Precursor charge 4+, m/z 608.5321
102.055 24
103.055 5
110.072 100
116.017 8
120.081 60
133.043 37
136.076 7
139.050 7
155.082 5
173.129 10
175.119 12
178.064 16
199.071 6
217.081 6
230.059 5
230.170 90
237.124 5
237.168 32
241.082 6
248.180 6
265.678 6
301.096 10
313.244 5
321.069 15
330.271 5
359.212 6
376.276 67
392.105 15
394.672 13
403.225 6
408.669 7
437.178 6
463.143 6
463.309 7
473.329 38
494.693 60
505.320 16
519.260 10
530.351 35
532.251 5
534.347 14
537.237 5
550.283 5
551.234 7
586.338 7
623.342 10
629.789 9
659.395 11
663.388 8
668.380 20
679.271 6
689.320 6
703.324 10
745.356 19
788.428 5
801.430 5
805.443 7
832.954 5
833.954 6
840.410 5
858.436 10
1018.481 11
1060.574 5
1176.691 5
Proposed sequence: C(cam)C(cam)AAENK(tmt)EGC(cam)FSEEGPK(tmt)
ID confidence: firm
Modified residues: carbamidomethylation on C1, carbamidomethylation on C2, a TMT 6/10/11-plex tag on K7, carbamidomethylation on C10 and a TMT 6/10/11-plex tag on K17 | Calculated monoisotopic mass: 2430.1020 Da | Error: -1.1 ppm | Explained intensity: 46% | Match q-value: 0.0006 | From protein: Albumin (ALB, P49822) | Residues whose order the peaks leave open: E5-K7, E8-S12
Ion assignments:
230.170	intact tag
376.276	y1
120.081	imm. F
473.329	y2
133.043	a1
530.351	y3
237.168	y2²⁺
102.055	imm. E
321.069	b2
392.105	b3
659.395	y4
858.436	y6-NH3
265.678	y3²⁺
463.143	b4
788.428	y5
532.251	b7²⁺

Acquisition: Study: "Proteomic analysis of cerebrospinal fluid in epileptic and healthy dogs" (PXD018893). The sample was obtained from Canis lupus familiaris. The peptides come from proteins digested with trypsin. What were the spectra measured on? Q Exactive Plus.